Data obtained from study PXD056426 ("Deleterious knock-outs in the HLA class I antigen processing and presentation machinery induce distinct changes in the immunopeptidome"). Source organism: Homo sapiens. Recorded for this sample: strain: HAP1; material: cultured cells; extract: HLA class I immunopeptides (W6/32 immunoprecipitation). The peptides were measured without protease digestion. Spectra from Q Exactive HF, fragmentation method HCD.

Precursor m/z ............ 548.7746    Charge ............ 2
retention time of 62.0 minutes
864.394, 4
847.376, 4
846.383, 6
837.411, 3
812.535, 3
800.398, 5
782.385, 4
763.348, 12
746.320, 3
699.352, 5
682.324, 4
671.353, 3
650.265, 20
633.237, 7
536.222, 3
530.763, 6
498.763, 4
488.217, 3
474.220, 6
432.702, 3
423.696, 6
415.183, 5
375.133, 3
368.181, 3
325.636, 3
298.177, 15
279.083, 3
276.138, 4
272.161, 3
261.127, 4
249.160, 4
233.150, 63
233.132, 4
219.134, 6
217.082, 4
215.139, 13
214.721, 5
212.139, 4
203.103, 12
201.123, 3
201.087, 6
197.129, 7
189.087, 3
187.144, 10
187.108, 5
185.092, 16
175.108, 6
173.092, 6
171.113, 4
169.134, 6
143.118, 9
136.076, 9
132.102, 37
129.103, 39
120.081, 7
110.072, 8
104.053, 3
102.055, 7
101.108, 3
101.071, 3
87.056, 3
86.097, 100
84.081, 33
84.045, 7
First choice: KM[Oxidation]MENLTTL
Probability: 75%
Alternatives: KMM[Oxidation]ENLTTL (20%)
Too few site-determining ions to place the modification firmly.
From protein: Leucine-rich repeat-containing protein 40 (LRRC40, Q9H9A6) | Protein's organism: Homo sapiens | Measured neutral mass: 1095.535 Da
Annotation, assuming the first: L/I immonium at 86.097; y2 at 233.150; y1 at 132.102; K-NH3 immonium at 84.081; b5 at 650.265; internal-TT-H2O at 185.092; y2-H2O at 215.139; b6 at 763.348; internal-TT at 203.103; E immonium at 102.055; b5-NH3 at 633.237; E-H2O immonium at 84.045; b7-H2O^2 at 423.696; b7-H2O at 846.383; b8-H2O^2 at 474.220; internal-TT-CO at 175.108; b7-CH4SO at 800.398; b6-CH4SO at 699.352; b2 at 276.138; b7 at 864.394; b2-CH4SO at 212.139; b7-NH3 at 847.376; b4 at 536.222; N immonium at 87.056; b6-NH3 at 746.320; internal-MEN at 375.133; b7^2 at 432.702; b5^2 at 325.636; a1 at 101.108; internal-MENL at 488.217; internal-M[Oxidation]M at 279.083; M immonium at 104.053